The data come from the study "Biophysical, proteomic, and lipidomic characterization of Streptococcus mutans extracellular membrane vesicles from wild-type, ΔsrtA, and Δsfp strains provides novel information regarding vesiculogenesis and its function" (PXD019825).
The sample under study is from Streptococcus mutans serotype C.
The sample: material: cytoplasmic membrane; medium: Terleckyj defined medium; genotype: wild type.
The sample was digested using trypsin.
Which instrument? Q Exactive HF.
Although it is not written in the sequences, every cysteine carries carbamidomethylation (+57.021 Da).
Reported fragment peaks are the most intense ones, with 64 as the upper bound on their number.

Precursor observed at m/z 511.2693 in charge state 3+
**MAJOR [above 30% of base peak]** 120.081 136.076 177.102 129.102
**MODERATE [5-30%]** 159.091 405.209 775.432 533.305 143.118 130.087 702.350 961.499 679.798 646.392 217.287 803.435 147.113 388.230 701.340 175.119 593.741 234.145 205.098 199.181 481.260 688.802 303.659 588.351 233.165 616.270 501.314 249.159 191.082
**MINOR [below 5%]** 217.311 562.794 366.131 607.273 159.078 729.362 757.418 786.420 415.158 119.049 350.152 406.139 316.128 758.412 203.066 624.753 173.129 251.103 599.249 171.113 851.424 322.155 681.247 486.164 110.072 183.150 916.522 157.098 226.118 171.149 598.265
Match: SGM(ox)NPLITNSLVNR (highly likely)
Modifications: oxidation on M3
Cleavages seen: 7 of 13
Stretches of unproven order: S1-N4, P5-L6, T8-N9, V12-N13
Assignments: 175.12 -> y(1), 388.23 -> y(3), 501.31 -> y(4), 588.35 -> y(5), 803.44 -> y(7), 916.52 -> y(8), 406.14 -> b(4), 616.27 -> b(6), 729.36 -> b(7), 786.42 -> y(7)-17, 486.16 -> b(5)-17, 598.27 -> b(6)-18, 599.25 -> b(6)-17
Further peaks fit a co-eluting peptide: GFSDYWEIKGNSK [z=3] - 147.11 -> y(1), 205.10 -> b(2), 234.15 -> y(2), 405.21 -> y(4), 533.31 -> y(5), 646.39 -> y(6), 775.43 -> y(7)